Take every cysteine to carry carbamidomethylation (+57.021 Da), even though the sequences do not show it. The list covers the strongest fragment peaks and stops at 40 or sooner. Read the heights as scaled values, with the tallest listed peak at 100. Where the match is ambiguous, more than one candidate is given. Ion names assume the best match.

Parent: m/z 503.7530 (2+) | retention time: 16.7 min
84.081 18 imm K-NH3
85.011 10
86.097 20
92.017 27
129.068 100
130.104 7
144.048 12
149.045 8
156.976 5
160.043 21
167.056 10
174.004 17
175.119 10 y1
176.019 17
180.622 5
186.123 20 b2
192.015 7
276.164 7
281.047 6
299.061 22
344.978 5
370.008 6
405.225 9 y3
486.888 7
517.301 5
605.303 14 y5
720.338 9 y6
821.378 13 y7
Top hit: GKTDAEVMR [0.99]
Modified residues: none
Elemental formula: C40H71N13O15S
Calculated mass: 1005.4913 Da
Precursor error: +0.1 ppm
Share of listed intensity explained: 22%
Bond coverage: 5 of 8
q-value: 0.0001
Protein: Glutamate dehydrogenase (gdhA, A0A0H2UQJ7)
Organism: Streptococcus pneumoniae
Precursor neutral mass: 1005.491 Da
Order not shown by the fragments: G1-K2, A5-E6, V7-M8

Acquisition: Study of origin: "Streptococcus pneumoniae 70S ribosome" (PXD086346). Material from Streptococcus pneumoniae TIGR4 was analysed. The study checks for ribosomal protein bL27 and its N-terminal processing in purified 70S ribosomes of Streptococcus pneumoniae. Ribosomes from wild-type TIGR4 are compared with those from a TIGR4 mutant lacking the Prp protease, one run each. Proteolysis: trypsin. Run on Q Exactive HF.